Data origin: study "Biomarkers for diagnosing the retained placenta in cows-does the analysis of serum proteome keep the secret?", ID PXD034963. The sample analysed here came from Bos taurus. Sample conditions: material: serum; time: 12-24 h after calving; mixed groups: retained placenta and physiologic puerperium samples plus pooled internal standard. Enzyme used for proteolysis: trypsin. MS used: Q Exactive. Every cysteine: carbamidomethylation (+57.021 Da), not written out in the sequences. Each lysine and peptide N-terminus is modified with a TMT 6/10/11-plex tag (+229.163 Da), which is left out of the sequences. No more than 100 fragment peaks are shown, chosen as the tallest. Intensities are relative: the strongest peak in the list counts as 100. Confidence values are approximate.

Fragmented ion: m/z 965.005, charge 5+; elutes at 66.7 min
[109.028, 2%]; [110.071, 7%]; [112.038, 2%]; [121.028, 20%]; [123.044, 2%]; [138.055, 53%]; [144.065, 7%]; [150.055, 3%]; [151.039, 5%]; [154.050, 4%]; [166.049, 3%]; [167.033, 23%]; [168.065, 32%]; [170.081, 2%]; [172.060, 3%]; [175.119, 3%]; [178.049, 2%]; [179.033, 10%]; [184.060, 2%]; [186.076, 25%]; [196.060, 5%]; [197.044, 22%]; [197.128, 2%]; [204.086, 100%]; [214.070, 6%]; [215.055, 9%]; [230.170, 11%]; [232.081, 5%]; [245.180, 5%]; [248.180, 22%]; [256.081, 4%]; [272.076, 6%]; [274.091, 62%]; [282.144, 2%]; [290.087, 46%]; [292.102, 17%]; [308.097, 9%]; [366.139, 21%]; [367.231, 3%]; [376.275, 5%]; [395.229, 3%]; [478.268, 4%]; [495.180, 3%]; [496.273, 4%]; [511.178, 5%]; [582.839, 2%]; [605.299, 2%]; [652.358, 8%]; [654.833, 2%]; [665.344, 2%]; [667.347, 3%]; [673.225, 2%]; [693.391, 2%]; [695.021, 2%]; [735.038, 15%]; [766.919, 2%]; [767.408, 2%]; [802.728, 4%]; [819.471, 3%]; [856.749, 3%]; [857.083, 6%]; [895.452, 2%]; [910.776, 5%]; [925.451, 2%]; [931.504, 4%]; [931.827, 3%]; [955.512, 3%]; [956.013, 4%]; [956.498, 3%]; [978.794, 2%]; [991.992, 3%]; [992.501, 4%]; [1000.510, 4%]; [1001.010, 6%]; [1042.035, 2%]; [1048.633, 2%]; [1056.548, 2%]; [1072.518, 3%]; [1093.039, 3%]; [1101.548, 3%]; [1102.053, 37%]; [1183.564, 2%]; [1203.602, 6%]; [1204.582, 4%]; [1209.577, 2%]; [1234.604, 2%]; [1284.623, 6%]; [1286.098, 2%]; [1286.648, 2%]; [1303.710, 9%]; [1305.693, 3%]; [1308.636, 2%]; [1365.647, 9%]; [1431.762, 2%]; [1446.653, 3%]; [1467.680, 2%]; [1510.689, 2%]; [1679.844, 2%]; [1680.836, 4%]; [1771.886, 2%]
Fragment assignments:
mz,ion
376.275,y1+
367.231,b1+
925.451,b6+
1072.518,b7+
1209.577,b8+
605.299,b8++
1308.636,b9+
654.833,b9++
1510.689,b11+
138.055,ox HexNAc fragment
144.065,ox HexNAc fragment
168.065,ox HexNAc-2H2O
186.076,ox HexNAc-H2O
204.086,ox HexNAc
274.091,ox NeuAc-H2O
292.102,ox NeuAc
366.139,ox HexHexNAc
667.347,Y0+++
735.038,Y1+++
802.728,Y2+++
856.749,Y3+++
910.776,Y4+++
1000.510,Y0++
1102.053,Y1++
1203.602,Y2++
1284.623,Y3++
1365.647,Y4++
1446.653,Y5++
110.071,immonium H
230.170,whole tag
857.083,Y3+++ 13C
1001.010,Y0++ 13C
Candidate peptides:
1. HTEQAEFHVSDNK carrying about 2821 Da of N-glycan of unsettled composition, 90%